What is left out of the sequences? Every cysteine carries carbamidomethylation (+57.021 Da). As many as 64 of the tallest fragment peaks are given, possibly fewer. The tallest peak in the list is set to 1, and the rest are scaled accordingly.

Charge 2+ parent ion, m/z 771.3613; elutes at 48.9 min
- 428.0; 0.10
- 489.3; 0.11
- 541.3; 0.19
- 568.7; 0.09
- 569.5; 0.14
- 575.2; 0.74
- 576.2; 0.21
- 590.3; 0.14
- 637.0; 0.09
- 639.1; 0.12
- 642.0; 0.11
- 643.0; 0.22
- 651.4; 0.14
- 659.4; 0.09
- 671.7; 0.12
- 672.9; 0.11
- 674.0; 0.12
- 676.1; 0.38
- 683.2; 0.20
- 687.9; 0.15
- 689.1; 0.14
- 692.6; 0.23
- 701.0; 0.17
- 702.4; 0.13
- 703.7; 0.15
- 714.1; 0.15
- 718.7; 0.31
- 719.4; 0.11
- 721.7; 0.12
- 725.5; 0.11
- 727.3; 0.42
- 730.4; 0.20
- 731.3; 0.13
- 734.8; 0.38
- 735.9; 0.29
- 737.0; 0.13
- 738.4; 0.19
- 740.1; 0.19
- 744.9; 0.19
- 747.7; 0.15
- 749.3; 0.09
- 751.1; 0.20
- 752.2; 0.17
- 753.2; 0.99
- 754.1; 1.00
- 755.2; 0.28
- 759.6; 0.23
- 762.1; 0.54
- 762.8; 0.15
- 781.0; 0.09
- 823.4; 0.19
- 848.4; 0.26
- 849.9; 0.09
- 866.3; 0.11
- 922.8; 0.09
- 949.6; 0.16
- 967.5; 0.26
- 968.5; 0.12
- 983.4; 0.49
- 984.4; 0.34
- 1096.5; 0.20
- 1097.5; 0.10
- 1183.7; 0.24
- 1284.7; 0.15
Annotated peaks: y5 (575.2) | y6 (676.1) | y7 (823.4) | y8 (983.4) | y9 (1096.5) | y10 (1183.7) | y11 (1284.7) | y11 2+ (643.0) | b7 (719.4) | b8 (866.3) | b9 (967.5) | b6-H2O (541.3) | b8-H2O (848.4) | p-H2O 2+ (762.1) | y5 13C (576.2) | b9 13C (968.5) | y8 13C (984.4) | y9 13C (1097.5)
Hits:
1. SAVTSLCFTPDSEK - firm, 99%
Elemental formula: C65H104N16O25S
Precursor error: +0.1 ppm
Matched intensity: 35%
Bond coverage: 7 of 13
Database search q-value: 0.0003

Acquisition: enzyme=trypsin. Fragmentation was carried out by CID. Fragment masses are of low resolution, good to about 0.5 m/z.